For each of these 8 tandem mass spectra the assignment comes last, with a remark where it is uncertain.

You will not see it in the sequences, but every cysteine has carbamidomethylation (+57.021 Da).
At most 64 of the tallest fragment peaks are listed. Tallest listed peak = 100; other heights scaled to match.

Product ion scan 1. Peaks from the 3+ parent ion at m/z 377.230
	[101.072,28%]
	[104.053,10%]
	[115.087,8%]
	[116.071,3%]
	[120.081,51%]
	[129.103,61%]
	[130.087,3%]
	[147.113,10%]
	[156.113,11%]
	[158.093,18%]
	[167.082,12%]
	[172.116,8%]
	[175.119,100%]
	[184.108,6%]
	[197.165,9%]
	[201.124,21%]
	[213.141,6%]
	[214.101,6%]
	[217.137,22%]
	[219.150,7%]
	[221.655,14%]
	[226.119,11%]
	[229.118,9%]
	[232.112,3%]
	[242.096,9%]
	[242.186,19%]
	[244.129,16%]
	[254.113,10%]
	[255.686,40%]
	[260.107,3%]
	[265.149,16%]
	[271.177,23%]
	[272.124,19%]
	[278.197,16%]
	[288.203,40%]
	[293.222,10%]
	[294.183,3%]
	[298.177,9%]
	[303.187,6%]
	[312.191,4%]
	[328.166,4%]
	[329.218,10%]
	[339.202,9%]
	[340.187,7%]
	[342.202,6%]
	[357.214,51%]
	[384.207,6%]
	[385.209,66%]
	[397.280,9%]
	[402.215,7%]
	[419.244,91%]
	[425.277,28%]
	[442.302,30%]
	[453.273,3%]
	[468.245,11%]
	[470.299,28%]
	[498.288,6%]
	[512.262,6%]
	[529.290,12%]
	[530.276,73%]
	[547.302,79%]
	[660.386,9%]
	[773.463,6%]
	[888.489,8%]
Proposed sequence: IKDIIQMIR
Match confidence: firm, 98%
Molecular formula: C50H92N14O13S; Matched intensity: 58%; Cleavages seen: 7 of 8; Organism: Neurospora crassa; Measured neutral mass: 1128.668 Da
Ion assignments: 175.12 [y1]; 288.20 [y2]; 419.24 [y3]; 547.30 [y4]; 660.39 [y5]; 773.46 [y6]; 888.49 [y7]; 242.19 [b2]; 357.21 [b3]; 470.30 [b4]; 158.09 [y1-NH3]; 271.18 [y2-NH3]; 402.22 [y3-NH3]; 529.29 [y4-H2O]; 530.28 [y4-NH3]; 339.20 [b3-H2O]; 340.19 [b3-NH3]; 453.27 [b4-NH3]; 329.22 [a3]; 442.30 [a4]; 201.12 [int(DI-CO)]; 229.12 [int(DI)]; 232.11 [int(QM-CO)]; 244.13 [int(KD)]; 260.11 [int(QM)]; 342.20 [int(DII)]; 101.07 [Imm-Q]; 104.05 [Imm-M]

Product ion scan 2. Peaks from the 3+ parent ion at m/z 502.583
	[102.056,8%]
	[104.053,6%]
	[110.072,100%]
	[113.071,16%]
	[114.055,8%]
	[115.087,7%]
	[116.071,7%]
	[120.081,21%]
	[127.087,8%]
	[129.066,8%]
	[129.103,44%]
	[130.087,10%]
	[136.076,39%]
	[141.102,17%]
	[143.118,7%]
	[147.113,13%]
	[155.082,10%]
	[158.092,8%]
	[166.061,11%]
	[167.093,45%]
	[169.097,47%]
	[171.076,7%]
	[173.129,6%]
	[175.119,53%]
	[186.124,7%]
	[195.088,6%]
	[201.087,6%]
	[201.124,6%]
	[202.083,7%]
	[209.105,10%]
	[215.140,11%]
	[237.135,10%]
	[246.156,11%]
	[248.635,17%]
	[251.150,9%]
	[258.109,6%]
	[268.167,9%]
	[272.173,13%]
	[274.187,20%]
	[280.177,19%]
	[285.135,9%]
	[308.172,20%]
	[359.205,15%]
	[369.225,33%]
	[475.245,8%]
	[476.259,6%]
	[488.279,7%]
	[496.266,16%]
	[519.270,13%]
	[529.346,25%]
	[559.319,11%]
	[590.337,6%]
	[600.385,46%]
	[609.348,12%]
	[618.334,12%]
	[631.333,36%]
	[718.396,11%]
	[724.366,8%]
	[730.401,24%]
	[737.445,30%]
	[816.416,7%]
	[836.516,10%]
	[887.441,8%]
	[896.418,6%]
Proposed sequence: [Acetyl]-ASSTSSNVVGVHYR
Match confidence: good, 90%
Molecular formula: C63H100N20O23; Matched intensity: 27%; Cleavages seen: 6 of 13; Organism: Neurospora crassa; Measured neutral mass: 1504.727 Da
Ion assignments: 175.12 [y1]; 475.25 [y3]; 631.33 [y5]; 730.40 [y6]; 114.06 [b1]; 201.09 [b2]; 158.09 [y1-NH3]; 110.07 [Imm-H]; 136.08 [Imm-Y]

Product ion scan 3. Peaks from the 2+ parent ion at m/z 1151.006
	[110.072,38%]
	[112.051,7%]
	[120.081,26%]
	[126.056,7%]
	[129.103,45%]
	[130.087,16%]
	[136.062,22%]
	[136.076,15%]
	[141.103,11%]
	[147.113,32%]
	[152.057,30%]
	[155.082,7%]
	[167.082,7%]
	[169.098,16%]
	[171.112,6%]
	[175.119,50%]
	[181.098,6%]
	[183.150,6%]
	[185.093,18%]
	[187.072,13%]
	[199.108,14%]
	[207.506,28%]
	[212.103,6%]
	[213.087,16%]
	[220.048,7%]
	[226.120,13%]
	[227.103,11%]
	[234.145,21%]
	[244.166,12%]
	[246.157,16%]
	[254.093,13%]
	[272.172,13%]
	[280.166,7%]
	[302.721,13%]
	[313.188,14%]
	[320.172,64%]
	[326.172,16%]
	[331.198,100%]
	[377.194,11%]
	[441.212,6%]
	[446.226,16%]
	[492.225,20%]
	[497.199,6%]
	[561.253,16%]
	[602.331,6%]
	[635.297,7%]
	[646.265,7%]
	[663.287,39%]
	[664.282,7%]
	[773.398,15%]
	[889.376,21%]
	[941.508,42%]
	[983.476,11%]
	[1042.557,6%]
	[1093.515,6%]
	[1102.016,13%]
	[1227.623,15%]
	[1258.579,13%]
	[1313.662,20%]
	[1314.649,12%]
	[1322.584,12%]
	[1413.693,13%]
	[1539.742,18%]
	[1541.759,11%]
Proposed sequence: S[Phospho]TTGGEFGAGEANTPLENLEAR
Match confidence: fair, 80%
Measured neutral mass: 2299.997 Da
Ion assignments: 175.12 [y1]; 246.16 [y2]; 602.33 [y5]; 941.51 [y8]; 1042.56 [y9]; 1227.62 [y11]; 1413.69 [y13]; 1541.76 [y15]; 1102.02 [p-H3PO4++]; 120.08 [Imm-F]
Likely co-fragmented peptide: S[Phospho]LHGDGNPEPSLNELVDDPSK, 2+, precursor 1150.51. Ions: 147.11 [y1]; 234.15 [y2]; 331.20 [y3]; 446.23 [y4]; 561.25 [y5]; 1313.66 [y12]

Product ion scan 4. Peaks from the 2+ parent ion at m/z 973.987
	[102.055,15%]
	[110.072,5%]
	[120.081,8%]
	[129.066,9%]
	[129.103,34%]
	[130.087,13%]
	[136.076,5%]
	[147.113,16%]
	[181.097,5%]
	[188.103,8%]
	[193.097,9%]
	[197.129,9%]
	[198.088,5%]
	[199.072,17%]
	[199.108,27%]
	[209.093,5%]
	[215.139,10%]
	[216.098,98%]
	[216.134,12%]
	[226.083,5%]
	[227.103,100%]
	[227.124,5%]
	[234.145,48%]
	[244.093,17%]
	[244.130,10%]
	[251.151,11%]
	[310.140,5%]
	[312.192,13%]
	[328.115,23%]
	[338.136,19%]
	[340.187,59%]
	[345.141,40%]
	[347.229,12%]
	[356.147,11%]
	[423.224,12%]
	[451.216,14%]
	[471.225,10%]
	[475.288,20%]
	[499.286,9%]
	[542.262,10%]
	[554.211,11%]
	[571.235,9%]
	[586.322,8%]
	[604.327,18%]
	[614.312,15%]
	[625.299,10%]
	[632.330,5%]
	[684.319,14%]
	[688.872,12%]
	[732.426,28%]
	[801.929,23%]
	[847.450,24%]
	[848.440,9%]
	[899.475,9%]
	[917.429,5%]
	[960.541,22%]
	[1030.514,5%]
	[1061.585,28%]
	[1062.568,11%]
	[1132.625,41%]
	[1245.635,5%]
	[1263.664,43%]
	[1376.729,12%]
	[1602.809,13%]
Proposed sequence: TNEPEIMATIDKEGAISK
Match confidence: firm, 99%
Molecular formula: C82H139N21O31S; Matched intensity: 85%; Cleavages seen: 14 of 17; Organism: Neurospora crassa; Measured neutral mass: 1945.959 Da
Ion assignments: 147.11 [y1]; 234.15 [y2]; 347.23 [y3]; 475.29 [y5]; 604.33 [y6]; 732.43 [y7]; 847.45 [y8]; 960.54 [y9]; 1061.59 [y10]; 1132.63 [y11]; 1263.66 [y12]; 632.33 [y12++]; 1376.73 [y13]; 688.87 [y13++]; 801.93 [y15++]; 216.10 [b2]; 345.14 [b3]; 571.24 [b5]; 684.32 [b6]; 129.10 [y1-H2O]; 130.09 [y1-NH3]; 216.13 [y2-H2O]; 586.32 [y6-H2O]; 1245.64 [y12-H2O]; 198.09 [b2-H2O]; 199.07 [b2-NH3]; 328.12 [b3-NH3]; 554.21 [b5-NH3]; 188.10 [a2]; 129.07 [int(GA)]; 197.13 [int(TI-H2O)]; 199.11 [int(EP-CO)]; 209.09 [int(EP-H2O)]; 215.14 [int(TI)]; 226.08 [int(NE-H2O)]; 227.10 [int(EP)]; 244.09 [int(NE)]; 244.13 [int(DK)]; 338.14 [int(EPE-H2O)]; 340.19 [int(PEI)]; 356.15 [int(EPE)]; 471.23 [int(PEIM)]; 542.26 [int(PEIMA)]; 102.06 [Imm-E]

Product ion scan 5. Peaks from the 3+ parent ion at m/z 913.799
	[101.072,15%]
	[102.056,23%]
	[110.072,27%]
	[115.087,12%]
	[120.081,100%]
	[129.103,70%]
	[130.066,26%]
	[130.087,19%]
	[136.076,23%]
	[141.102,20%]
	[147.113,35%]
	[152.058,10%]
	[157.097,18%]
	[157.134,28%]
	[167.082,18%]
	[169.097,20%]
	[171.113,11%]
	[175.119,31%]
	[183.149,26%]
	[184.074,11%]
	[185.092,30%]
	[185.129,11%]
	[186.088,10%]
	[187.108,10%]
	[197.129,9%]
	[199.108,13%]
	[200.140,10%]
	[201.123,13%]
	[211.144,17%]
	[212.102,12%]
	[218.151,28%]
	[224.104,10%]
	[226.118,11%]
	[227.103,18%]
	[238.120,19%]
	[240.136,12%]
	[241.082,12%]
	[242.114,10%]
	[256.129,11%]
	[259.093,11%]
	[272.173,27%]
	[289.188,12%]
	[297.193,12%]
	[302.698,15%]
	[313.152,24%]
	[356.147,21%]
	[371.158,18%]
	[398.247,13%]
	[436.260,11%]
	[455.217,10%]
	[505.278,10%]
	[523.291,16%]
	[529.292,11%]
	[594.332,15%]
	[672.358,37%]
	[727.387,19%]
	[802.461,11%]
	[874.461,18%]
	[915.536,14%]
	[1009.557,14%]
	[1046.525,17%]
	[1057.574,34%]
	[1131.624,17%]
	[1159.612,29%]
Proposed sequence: TSAFRDPLSALPSAGLPS[Phospho]AGPFSATLK
Match confidence: tentative, 40%
Competing matches: TSAFRDPLSALPSAGLPSAGPFS[Phospho]ATLK - speculative, 15%
Measured neutral mass: 2738.375 Da
Ion assignments (top candidate): 147.11 [y1]; 1046.53 [b10]; 1159.61 [b11]; 672.36 [b13++]; 129.10 [y1-H2O]; 130.09 [y1-NH3]; 802.46 [y8-H2O]; 874.46 [y9-NH3]; 1057.57 [y11-H3PO4]; 529.29 [y11-H3PO4++]; 242.11 [b3-H2O]; 727.39 [b15-H2O++]; 226.12 [int(AGP)]; 238.12 [int(PSA-H2O)]; 256.13 [int(PSA)]; 313.15 [int(PSAG)]; 523.29 [int(PSAGLP)]; 120.08 [Imm-F]

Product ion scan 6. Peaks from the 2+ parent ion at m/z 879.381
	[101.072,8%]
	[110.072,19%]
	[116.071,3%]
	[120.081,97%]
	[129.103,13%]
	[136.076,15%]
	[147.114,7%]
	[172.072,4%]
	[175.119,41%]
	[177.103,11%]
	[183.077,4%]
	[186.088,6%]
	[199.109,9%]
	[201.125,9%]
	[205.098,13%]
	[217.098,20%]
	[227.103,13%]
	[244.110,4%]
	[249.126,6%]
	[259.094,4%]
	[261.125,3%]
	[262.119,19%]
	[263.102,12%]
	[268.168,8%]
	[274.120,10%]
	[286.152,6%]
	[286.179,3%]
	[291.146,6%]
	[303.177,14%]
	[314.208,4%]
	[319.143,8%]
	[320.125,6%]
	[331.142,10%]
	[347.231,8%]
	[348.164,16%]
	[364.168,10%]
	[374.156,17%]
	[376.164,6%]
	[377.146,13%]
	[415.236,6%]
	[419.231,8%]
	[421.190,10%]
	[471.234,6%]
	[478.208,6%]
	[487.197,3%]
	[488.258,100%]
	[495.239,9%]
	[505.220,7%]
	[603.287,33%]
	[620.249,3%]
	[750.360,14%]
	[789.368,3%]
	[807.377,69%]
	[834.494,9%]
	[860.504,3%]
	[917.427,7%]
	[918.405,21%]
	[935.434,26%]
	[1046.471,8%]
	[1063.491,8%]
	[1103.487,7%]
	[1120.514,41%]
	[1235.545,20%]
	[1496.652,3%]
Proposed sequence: GGFGGFDGQQGFDGQQR
Match confidence: firm, 99%
Molecular formula: C75H104N24O26; Matched intensity: 72%; Cleavages seen: 13 of 16; Organism: Neurospora crassa; Measured neutral mass: 1756.747 Da
Ion assignments: 175.12 [y1]; 303.18 [y2]; 488.26 [y4]; 603.29 [y5]; 750.36 [y6]; 807.38 [y7]; 935.43 [y8]; 1063.49 [y9]; 1120.51 [y10]; 1235.55 [y11]; 1496.65 [y14]; 262.12 [b3]; 319.14 [b4]; 376.16 [b5]; 286.15 [y2-NH3]; 471.23 [y4-NH3]; 789.37 [y7-H2O]; 917.43 [y8-H2O]; 918.41 [y8-NH3]; 1046.47 [y9-NH3]; 1103.49 [y10-NH3]; 244.11 [b3-H2O]; 505.22 [b6-H2O]; 620.25 [b7-H2O]; 291.15 [a4]; 348.16 [a5]; 177.10 [int(GF-CO)]; 186.09 [int(GQ)]; 205.10 [int(GF)]; 263.10 [int(FD)]; 320.13 [int(GFD)]; 377.15 [int(GGFD)]; 101.07 [Imm-Q]; 120.08 [Imm-F]

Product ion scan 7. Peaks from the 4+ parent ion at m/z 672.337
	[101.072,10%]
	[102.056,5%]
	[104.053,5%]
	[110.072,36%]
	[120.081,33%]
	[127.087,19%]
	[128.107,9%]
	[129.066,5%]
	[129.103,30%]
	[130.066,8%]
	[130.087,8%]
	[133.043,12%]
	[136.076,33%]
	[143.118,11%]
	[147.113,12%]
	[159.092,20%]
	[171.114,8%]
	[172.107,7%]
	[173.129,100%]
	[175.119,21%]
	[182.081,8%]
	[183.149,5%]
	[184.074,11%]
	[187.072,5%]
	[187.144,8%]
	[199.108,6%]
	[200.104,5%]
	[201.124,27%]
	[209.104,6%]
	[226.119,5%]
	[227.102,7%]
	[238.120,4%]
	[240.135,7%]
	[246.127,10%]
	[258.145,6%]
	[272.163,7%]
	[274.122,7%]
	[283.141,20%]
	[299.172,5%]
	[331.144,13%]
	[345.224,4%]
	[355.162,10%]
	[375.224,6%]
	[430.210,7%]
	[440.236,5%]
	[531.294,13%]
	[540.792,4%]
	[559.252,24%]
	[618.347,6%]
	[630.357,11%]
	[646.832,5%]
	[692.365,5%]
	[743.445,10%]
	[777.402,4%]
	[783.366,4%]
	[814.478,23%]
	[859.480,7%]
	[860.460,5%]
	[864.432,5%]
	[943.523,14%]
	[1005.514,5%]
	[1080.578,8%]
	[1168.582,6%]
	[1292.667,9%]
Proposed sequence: SIAVCLMHAYTFPDHEALVGEVAR
Match confidence: good, 90%
Molecular formula: C119H184N32O35S2; Matched intensity: 57%; Cleavages seen: 11 of 23; Organism: Neurospora crassa; Measured neutral mass: 2685.319 Da
Ion assignments: 175.12 [y1]; 345.22 [y3]; 531.29 [y5]; 630.36 [y6]; 743.45 [y7]; 814.48 [y8]; 943.52 [y9]; 1080.58 [y10]; 540.79 [y10++]; 1292.67 [y12]; 646.83 [y12++]; 201.12 [b2]; 272.16 [b3]; 173.13 [a2]; 143.12 [int(AV-CO)]; 171.11 [int(AV)]; 187.07 [int(GE)]; 209.10 [int(HA)]; 246.13 [int(CL-CO)]; 274.12 [int(CL)]; 331.14 [int(AVC)]; 102.06 [Imm-E]; 104.05 [Imm-M]; 110.07 [Imm-H]; 120.08 [Imm-F]; 133.04 [Imm-C(cam)]; 136.08 [Imm-Y]

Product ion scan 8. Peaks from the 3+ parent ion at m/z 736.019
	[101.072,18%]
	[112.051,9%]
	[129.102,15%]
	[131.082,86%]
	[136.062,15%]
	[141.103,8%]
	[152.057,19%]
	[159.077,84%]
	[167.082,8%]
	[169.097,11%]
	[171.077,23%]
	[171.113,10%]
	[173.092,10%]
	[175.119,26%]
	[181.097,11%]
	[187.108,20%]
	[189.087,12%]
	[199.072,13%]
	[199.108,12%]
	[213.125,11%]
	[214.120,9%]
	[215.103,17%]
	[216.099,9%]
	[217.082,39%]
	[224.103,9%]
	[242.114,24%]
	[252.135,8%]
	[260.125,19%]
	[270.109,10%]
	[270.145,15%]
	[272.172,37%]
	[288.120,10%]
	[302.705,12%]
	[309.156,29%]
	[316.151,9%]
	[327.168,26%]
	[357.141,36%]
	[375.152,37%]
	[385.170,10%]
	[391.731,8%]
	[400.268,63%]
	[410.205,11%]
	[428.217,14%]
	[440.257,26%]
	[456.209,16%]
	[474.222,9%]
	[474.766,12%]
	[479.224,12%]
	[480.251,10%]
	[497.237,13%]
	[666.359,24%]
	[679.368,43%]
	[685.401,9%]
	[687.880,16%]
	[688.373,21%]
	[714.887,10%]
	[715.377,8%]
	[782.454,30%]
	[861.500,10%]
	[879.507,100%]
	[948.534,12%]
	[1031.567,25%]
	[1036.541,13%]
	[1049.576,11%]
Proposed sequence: SATDVSTAPTQTS[Phospho]PPGLDKPR
Match confidence: firm, 99%
Molecular formula: C89H149N26O37P; Matched intensity: 76%; Cleavages seen: 10 of 20; Organism: Neurospora crassa; Measured neutral mass: 2205.035 Da
Ion assignments: 175.12 [y1]; 272.17 [y2]; 400.27 [y3]; 685.40 [y6]; 782.45 [y7]; 391.73 [y7++]; 879.51 [y8]; 440.26 [y8++]; 159.08 [b2]; 260.13 [b3]; 375.15 [b4]; 474.22 [b5]; 861.50 [y8-H2O]; 948.53 [y9-H3PO4]; 474.77 [y9-H3PO4++]; 1049.58 [y10-H3PO4]; 688.37 [y13-H3PO4++]; 242.11 [b3-H2O]; 357.14 [b4-H2O]; 456.21 [b5-H2O]; 131.08 [a2]; 141.10 [int(AP-CO)]; 169.10 [int(AP)]; 171.08 [int(ST-H2O)]; 171.11 [int(GL)]; 173.09 [int(AT)]; 181.10 [int(PT-H2O)]; 187.11 [int(VS)]; 189.09 [int(ST)]; 199.07 [int(TD-H2O)]; 199.11 [int(PT)]; 215.10 [int(DV)]; 217.08 [int(TD)]; 252.14 [int(PPG)]; 270.11 [int(ATD-H2O)]; 270.15 [int(TAP)]; 288.12 [int(ATD)]; 309.16 [int(PTQ-H2O)]; 316.15 [int(TDV)]; 327.17 [int(PTQ)]; 428.22 [int(PTQT)]; 101.07 [Imm-Q]

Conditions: The sample material stems from Neurospora crassa. Peptides were generated by digestion with trypsin. Note that the instrument was Q Exactive.